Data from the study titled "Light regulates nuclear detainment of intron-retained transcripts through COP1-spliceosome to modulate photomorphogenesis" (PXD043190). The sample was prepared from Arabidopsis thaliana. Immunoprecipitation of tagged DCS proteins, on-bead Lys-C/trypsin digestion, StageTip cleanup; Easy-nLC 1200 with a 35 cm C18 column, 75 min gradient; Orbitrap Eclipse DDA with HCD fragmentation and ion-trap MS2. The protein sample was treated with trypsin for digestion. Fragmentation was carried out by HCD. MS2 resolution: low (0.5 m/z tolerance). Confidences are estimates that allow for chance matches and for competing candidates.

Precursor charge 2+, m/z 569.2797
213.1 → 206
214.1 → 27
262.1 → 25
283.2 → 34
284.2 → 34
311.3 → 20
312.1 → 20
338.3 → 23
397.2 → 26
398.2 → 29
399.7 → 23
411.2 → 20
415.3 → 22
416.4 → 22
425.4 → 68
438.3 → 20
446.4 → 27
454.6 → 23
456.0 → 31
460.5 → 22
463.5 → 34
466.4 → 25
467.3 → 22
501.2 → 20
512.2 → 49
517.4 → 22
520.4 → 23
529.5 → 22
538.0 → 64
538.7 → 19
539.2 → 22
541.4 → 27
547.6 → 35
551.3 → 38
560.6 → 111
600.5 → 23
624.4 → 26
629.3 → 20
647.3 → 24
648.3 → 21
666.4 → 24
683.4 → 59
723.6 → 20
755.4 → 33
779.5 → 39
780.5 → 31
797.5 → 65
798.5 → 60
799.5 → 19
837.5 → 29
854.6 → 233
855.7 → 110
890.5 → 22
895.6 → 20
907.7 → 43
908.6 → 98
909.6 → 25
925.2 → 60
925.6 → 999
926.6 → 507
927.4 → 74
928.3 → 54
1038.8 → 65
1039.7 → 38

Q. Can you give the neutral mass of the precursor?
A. Applying (m/z − 1.00728) × 2 yields 1136.545 Da.

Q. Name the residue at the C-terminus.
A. Lysine, i.e. K.

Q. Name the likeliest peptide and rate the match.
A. VIAGNNGSYDK (99%)

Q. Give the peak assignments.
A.
- 213.1: b2
- 262.1: y2
- 284.2: b3
- 425.4: y3
- 560.6: precursor-H2O^2
- 683.4: y6
- 779.5: y7-H2O
- 797.5: y7
- 837.5: y8-NH3
- 854.6: y8
- 855.7: y8+i
- 908.6: y9-NH3
- 909.6: y9-NH3+i
- 925.6: y9
- 926.6: y9+i
- 1038.8: y10
- 1039.7: y10+i

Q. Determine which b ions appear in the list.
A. b2 and b3.

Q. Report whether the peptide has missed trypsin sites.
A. Missed cleavages: none.